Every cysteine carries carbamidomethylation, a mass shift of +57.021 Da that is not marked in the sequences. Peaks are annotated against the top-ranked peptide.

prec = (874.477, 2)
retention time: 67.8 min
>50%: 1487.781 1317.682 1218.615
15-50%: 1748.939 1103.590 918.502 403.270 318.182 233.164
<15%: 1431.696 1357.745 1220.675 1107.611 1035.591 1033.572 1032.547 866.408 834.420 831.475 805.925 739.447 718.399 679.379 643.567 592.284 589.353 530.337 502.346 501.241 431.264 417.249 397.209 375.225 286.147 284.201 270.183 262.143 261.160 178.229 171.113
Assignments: y2+ +DK at 262.143; y3+ +I at 375.225; y5+ +TL at 589.353; y6+ +E at 718.399; y7+ +I at 831.475; y8+ +S at 918.502; y9+ +N at 1032.547; y10+ +A at 1103.590; y11+ +D at 1218.615; y12+ +V at 1317.682; y14+ +GL at 1487.781; b2+ +FI at 261.160; b3+ +G at 318.182; b4+ +L at 431.264; b5+ +V at 530.337; a2+ at 233.164; a4+ at 403.270; int IG at 171.113
Top candidate: FIGLVDANSIETLIDK
Probability correct: 99%
Mods: none | Chemical formula: C79H130N18O26 | Intensity explained: 77% | Backbone bonds with an ion: 12 of 15 | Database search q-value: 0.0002 | From protein: EG:132E8.3 protein (Dmel\CG3719, O76877) | Organism: Drosophila melanogaster

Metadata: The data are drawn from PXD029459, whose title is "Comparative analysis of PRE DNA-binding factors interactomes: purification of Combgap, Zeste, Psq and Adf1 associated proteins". Sample origin: Drosophila melanogaster. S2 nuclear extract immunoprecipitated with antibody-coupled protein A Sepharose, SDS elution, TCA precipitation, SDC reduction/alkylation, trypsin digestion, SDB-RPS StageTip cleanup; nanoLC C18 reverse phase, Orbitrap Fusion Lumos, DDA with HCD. Recorded for this sample: strain: S2 cells; material: nuclear extract; extract: immunoprecipitation eluate. Enzyme: trypsin. Instrument: Orbitrap Fusion Lumos.